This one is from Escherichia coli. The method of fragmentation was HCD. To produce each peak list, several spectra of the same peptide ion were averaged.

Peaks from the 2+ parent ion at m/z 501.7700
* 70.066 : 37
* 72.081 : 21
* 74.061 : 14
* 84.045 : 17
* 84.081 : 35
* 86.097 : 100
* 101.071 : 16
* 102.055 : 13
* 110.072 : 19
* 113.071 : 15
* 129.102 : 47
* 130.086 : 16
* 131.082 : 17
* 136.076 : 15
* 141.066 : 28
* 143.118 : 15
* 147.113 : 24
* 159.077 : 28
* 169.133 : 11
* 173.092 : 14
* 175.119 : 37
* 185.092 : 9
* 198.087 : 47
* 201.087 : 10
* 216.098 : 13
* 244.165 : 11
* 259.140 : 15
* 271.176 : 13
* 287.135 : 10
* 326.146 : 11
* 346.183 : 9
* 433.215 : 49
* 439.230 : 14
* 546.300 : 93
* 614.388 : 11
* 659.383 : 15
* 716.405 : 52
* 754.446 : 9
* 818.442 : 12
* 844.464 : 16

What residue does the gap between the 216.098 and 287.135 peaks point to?
The observed gap, 71.037, agrees with the residue mass of alanine (A), 71.037.

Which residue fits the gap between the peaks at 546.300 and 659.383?
The gap comes to 113.083. The residue that fits is leucine or isoleucine (L/I), residue mass 113.084.

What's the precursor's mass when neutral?
The value is 1001.525 Da, the product of (m/z − 1.00728) and 2.

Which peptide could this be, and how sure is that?
- GTGAGIISNGR, probability 99%

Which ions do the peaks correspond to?
175.119 y1
346.183 y3
433.215 y4
546.300 y5
659.383 y6
716.405 y7
844.464 y9
159.077 b2
216.098 b3
287.135 b4
141.066 b2-18
198.087 b3-18
326.146 b5-18
439.230 b6-18
131.082 a2
259.140 a4
74.061 imm. T
86.097 imm. L/I

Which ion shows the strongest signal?
That's imm. L/I at m/z 86.097, in other words the immonium ion of leucine or isoleucine.

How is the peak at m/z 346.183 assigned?
The identity of the m/z 346.183 peak is y3: the last 3 residues (NGR), charge 1+.

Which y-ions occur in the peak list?
y1, y3, y4, y5, y6, y7 and y9.

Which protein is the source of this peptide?
DNA-binding transcriptional dual regulator NagC (nagC, P0AF20), residues 223 to 233.